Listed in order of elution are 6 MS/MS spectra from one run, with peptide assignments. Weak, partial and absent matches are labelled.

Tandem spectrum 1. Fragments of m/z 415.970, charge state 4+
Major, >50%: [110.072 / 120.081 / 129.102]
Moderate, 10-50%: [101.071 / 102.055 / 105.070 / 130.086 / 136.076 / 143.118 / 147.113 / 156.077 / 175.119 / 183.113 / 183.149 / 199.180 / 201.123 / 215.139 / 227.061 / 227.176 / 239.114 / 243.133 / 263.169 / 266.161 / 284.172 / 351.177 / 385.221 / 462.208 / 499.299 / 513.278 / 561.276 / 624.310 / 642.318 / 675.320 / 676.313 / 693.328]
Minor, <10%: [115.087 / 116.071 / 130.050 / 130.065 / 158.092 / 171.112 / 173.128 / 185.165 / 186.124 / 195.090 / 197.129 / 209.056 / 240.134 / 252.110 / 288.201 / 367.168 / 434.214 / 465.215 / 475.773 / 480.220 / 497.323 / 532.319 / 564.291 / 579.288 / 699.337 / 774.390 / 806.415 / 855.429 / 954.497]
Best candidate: ILEVN(deam)HVNVEGATHK (prob. 0.95)
Source protein: Sorting nexin-27 (SNX27, Q96L92) | Neutral mass: 1659.851 Da
Annotated peaks: {"imm(E)": 102.055, "imm(H)": 110.072, "y1-H2O": 129.102, "y1-NH3": 130.086, "y1": 147.113, "a2": 199.180, "b2": 227.176, "y2-H2O": 266.161, "y2": 284.172, "internal HVN": 351.177, "y3": 385.221, "y5": 513.278, "y6-H2O": 624.310, "y6": 642.318, "y14++": 774.390, "y8": 855.429, "y9": 954.497}

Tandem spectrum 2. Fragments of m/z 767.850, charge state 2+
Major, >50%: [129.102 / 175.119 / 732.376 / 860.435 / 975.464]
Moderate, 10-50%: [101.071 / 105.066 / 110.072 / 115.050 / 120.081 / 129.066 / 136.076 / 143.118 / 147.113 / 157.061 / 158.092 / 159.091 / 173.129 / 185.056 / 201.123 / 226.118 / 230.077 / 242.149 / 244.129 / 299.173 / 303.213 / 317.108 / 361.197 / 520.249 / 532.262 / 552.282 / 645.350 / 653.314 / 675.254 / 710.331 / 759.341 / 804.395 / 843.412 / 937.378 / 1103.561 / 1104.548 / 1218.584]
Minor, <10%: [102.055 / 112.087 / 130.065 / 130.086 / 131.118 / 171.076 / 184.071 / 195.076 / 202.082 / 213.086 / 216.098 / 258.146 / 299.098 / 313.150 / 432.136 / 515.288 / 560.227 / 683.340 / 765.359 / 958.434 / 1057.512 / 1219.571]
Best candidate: N(deam)NSDKDQSLGNWR (prob. 0.95); alternatively NN(deam)SDKDQSLGNWR (prob. 0.05)
Same sequence; the site is what is uncertain.
Source protein: Lamin-B2 (LMNB2, Q03252) | Neutral mass: 1533.685 Da
Annotated peaks (top candidate): {"imm(Q)": 101.071, "imm(R-NH3)": 112.087, "y1-NH3": 158.092, "imm(W)": 159.091, "internal SL-CO": 173.129, "y1": 175.119, "internal SL": 201.123, "a2": 202.082, "internal QS": 216.098, "b2": 230.077, "internal DK": 244.129, "internal SLG": 258.146, "b3-H2O": 299.098, "b3": 317.108, "y2": 361.197, "b4": 432.136, "y4": 532.262, "y9++": 552.282, "b5": 560.227, "y5": 645.350, "y11++": 653.314, "b6": 675.254, "y12++": 710.331, "y6": 732.376, "precursor-NH3++": 759.341, "y7-NH3": 843.412, "y7": 860.435, "y8-NH3": 958.434, "y8": 975.464, "y9": 1103.561, "y10": 1218.584}

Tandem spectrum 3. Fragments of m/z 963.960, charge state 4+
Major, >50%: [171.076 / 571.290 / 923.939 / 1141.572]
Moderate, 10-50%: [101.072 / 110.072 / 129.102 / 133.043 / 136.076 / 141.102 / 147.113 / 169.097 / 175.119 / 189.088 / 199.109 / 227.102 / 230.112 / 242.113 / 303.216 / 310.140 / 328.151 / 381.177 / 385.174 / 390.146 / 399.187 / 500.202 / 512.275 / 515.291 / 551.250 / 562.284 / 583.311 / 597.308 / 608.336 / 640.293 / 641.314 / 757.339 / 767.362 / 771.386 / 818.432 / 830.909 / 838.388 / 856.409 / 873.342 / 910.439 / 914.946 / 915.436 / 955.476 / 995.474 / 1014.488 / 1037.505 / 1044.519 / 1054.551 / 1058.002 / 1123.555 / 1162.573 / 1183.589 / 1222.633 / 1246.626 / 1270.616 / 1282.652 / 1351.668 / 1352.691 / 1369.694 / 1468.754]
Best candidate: STAPETAIEC(cam)TQ(deam)APAPASEDEKVVVEPPEGEEKVEK (prob. 0.70); alternatively STAPETAIEC(cam)TQAPAPASEDEKVVVEPPEGEEKVEK selected as M+1 (prob. 0.20)
A deamidated peptide is hard to tell from a heavier isotope of the unmodified one.
Source protein: Chromodomain-helicase-DNA-binding protein 4 (CHD4, Q14839) | Neutral mass: 3851.811 Da
Annotated peaks (top candidate): {"y1-H2O": 129.102, "imm(C(cam))": 133.043, "y1": 147.113, "b2-H2O": 171.076, "b2": 189.088, "b3-H2O": 242.113, "internal PET-H2O": 310.140, "internal PET": 328.151, "internal PPEG": 381.177, "internal PASE": 385.174, "internal TAPE": 399.187, "internal PASED": 500.202, "internal PETAI": 512.275, "y10-H2O++": 562.284, "y10++": 571.290, "b7-H2O": 640.293, "internal PETAIE": 641.314, "b8": 771.386, "y7": 818.432, "y9": 1044.519, "y10-H2O": 1123.555, "y10": 1141.572, "y21++": 1162.573, "y23++": 1246.626, "y11": 1270.616, "y12-H2O": 1351.668, "y12": 1369.694, "y13": 1468.754}

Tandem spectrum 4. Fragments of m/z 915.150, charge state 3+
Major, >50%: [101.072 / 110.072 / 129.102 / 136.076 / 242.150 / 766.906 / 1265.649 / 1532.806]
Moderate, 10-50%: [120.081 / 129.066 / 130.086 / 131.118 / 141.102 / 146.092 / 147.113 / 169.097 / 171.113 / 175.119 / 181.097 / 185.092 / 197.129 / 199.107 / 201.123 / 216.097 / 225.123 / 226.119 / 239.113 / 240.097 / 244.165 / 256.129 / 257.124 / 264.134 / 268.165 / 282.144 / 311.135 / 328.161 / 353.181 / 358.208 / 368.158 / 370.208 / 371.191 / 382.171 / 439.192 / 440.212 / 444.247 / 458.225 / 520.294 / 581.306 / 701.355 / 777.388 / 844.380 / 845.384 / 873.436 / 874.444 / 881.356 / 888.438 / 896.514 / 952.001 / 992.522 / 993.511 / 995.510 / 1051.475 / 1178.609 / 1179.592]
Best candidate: LQQ(deam)QAALSPTTAPAVSSVSKQETIMR (prob. 0.40); alternatively LQQQ(deam)AALSPTTAPAVSSVSKQETIMR (prob. 0.30); alternatively LQQQAALSPTTAPAVSSVSKQETIMR selected as M+1 (prob. 0.15)
Source protein: Transcriptional repressor p66-beta (GATAD2B, Q8WXI9) | Neutral mass: 2742.428 Da
Annotated peaks (top candidate): {"imm(Q)": 101.072, "y1": 175.119, "b2-NH3": 225.123, "b2": 242.150, "internal PAV": 268.165, "b3-H2O": 353.181, "b3": 371.191, "y7-H2O++": 444.247, "y4": 520.294, "y10-NH3++": 581.306, "y14++": 766.906, "y6": 777.388, "y18++": 952.001, "y8": 992.522, "y19++": 995.510, "y10": 1178.609, "y11": 1265.649, "y14": 1532.806}

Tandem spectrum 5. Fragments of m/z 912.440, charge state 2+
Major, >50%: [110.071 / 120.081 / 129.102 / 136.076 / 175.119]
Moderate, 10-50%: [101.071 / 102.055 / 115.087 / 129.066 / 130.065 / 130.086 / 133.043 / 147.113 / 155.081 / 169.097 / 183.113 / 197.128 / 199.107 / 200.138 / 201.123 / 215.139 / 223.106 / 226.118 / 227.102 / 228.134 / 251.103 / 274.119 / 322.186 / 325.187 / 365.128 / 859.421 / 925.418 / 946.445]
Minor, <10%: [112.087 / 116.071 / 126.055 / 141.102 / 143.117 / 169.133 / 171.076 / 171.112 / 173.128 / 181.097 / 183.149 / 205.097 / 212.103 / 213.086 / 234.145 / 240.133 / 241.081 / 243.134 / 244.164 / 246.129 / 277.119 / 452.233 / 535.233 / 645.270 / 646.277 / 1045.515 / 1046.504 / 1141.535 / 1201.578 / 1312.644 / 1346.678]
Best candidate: FGC(cam)ISTLVSPVQEGN(deam)SK (prob. 0.85)
Source protein: Protein mono-ADP-ribosyltransferase PARP9 (PARP9, Q8IXQ6) | Neutral mass: 1822.865 Da
Annotated peaks: {"imm(Q)": 101.071, "imm(E)": 102.055, "imm(F)": 120.081, "y1-H2O": 129.102, "y1-NH3": 130.086, "imm(C(cam))": 133.043, "y1": 147.113, "b2": 205.097, "y2": 234.145, "internal PVQ": 325.187, "b3": 365.128, "y5": 535.233, "y8": 859.421, "y9": 946.445, "y10": 1045.515, "y13": 1346.678}

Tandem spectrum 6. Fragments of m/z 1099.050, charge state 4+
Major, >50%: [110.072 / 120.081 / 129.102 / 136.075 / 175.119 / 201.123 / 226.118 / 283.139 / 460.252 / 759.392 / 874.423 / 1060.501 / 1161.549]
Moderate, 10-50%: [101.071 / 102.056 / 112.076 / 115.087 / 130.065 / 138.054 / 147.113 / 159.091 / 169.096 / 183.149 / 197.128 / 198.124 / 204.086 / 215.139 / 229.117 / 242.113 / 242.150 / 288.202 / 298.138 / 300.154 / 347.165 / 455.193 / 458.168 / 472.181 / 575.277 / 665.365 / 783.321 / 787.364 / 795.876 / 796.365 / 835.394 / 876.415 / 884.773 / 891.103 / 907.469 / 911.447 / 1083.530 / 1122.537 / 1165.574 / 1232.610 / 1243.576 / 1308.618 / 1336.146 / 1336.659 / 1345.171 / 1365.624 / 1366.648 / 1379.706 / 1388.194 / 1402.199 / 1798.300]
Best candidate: LGEVVNTHGPVEPDKDNIRQEPYTLPQGFTWDALDLGDR selected as M+1 (prob. 0.85)
Source protein: Glycylpeptide N-tetradecanoyltransferase 1 (NMT1, P30419) | Neutral mass: 4392.171 Da (M+1 peak)
Annotated peaks: {"imm(Q)": 101.071, "imm(E)": 102.056, "imm(H)": 110.072, "imm(F)": 120.081, "imm(Y)": 136.075, "imm(W)": 159.091, "y1": 175.119, "internal PV": 197.128, "internal PQ-CO": 198.124, "internal EV-CO": 201.123, "internal TL": 215.139, "internal PQ": 226.118, "internal EV": 229.117, "internal PQG": 283.139, "b3": 300.154, "y3": 347.165, "y4": 460.252, "y5": 575.277, "y7": 759.392, "y14-NH3++": 787.364, "y14++": 795.876, "y8": 874.423, "b9": 907.469, "y9": 1060.501, "y10": 1161.549, "b12": 1232.610, "y11": 1308.618, "b24-H2O++": 1336.146, "b24-NH3++": 1336.659, "b24++": 1345.171, "y12": 1365.624}

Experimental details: Organism of origin: Homo sapiens. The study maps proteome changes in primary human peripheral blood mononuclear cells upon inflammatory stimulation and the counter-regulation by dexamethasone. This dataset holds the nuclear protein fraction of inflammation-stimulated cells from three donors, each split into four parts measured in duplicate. Experimental condition: material: peripheral blood mononuclear cells; treatment: inflammatory stimulation; extract: nuclear proteins; method: Q Exactive LC-MS/MS. Proteins were digested with trypsin. Fragmentation technique: HCD.